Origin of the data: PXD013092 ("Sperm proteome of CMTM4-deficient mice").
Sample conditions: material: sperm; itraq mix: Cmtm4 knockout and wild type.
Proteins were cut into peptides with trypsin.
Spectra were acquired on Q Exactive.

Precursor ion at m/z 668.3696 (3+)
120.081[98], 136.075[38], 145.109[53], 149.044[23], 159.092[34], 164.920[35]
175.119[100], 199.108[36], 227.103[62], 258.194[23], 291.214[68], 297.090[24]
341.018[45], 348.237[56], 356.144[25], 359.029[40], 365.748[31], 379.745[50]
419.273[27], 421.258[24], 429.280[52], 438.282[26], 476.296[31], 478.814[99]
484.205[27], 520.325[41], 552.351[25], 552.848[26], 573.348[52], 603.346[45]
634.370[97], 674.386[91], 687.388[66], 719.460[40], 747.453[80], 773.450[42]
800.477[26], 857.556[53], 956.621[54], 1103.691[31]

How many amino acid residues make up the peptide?
The peptide is 17 residues long.

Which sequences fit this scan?
[+144.1021]-LYVGGLPEEQVATVLDR
Chance of being right: 0.99
Could also be: none found

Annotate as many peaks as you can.
136.075 imm. Y; 145.109 tag ion; 175.119 y1; 258.194 b1; 356.144 int PEE; 421.258 b2; 484.205 int PEEQ; 520.325 b3; 603.346 y5; 634.370 b5; 674.386 y6; 719.460 a6; 747.453 b6; 773.450 y7

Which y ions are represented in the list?
y1, y5, y6 and y7.